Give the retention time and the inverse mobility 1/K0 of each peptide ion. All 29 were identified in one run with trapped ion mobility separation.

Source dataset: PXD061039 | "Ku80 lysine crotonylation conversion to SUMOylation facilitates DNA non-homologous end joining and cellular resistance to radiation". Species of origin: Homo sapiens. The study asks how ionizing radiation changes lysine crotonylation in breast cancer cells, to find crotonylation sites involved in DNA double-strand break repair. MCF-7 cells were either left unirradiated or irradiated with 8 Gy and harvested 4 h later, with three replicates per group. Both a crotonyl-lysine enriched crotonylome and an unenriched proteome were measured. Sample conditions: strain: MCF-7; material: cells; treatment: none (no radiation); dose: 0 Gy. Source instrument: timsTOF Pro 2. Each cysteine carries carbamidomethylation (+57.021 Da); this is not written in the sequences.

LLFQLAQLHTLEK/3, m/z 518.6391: 57.2 min, 1/K0 0.825
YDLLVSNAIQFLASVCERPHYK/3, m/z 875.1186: 80.5 min, 1/K0 1.075
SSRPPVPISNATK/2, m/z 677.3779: 8.7 min, 1/K0 0.967
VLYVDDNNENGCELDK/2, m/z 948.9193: 26.8 min, 1/K0 1.142
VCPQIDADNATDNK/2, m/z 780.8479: 11.6 min, 1/K0 1.027
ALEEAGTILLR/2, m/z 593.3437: 42.3 min, 1/K0 0.933
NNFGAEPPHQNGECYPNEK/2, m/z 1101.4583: 14.2 min, 1/K0 1.163
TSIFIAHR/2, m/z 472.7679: 11.6 min, 1/K0 0.840
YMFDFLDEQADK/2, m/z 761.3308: 64.9 min, 1/K0 1.031
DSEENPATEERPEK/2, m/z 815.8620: 5.9 min, 1/K0 1.031
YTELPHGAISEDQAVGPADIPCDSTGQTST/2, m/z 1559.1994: 46.4 min, 1/K0 1.356
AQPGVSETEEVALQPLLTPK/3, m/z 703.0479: 59.3 min, 1/K0 0.966
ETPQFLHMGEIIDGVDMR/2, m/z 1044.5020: 66.2 min, 1/K0 1.205
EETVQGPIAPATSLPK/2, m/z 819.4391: 34.9 min, 1/K0 1.070
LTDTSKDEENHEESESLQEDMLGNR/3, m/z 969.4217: 23.8 min, 1/K0 1.019
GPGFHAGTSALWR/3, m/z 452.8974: 25.8 min, 1/K0 0.763
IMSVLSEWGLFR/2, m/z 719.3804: 79.9 min, 1/K0 1.013
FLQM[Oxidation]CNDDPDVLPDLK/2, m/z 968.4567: 52.4 min, 1/K0 1.152
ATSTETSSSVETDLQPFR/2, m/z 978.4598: 37.9 min, 1/K0 1.173
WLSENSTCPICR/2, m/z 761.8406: 26.8 min, 1/K0 1.024
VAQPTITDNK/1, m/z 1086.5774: 7.7 min, 1/K0 0.985
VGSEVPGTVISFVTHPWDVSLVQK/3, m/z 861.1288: 81.0 min, 1/K0 0.986
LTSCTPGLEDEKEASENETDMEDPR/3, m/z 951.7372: 26.6 min, 1/K0 1.007
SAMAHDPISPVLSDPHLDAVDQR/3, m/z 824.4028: 43.7 min, 1/K0 0.968
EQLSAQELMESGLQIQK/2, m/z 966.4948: 58.2 min, 1/K0 1.159
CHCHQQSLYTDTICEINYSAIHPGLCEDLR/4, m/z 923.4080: 52.7 min, 1/K0 1.051
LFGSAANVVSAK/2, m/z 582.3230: 27.3 min, 1/K0 0.933
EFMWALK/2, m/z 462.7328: 48.0 min, 1/K0 0.801
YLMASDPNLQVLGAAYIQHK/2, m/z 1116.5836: 59.4 min, 1/K0 1.261